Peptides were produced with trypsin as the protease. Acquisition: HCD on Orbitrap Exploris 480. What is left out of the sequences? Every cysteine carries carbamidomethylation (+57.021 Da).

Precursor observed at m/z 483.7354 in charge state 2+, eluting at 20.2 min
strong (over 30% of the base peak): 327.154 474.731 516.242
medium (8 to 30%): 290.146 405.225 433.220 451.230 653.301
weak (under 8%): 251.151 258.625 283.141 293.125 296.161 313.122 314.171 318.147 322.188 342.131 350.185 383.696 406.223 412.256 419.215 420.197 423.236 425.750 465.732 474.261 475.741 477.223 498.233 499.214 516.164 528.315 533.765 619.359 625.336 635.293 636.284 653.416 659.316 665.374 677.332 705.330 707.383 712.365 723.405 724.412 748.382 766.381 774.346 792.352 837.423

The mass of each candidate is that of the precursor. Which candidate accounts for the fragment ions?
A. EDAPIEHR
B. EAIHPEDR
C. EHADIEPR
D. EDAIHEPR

Best fit: B

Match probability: 99%
Fragment ions:
516.24  y4
327.15  y5++
474.73  precursor-H2O++
653.30  y5
451.23  b4
290.15  y2
433.22  b4-H2O
383.70  y6++
423.24  a4
251.15  internal-IH
766.38  y6
419.22  y7++
318.15  y5-H2O++
499.21  y4-NH3
314.17  b3
792.35  b7
258.63  y4++
322.19  internal-AIH
635.29  y5-H2O
774.35  b7-H2O
498.23  y4-H2O
677.33  b6
342.13  internal-PED
659.32  b6-H2O
296.16  b3-H2O
837.42  y7
748.38  y6-H2O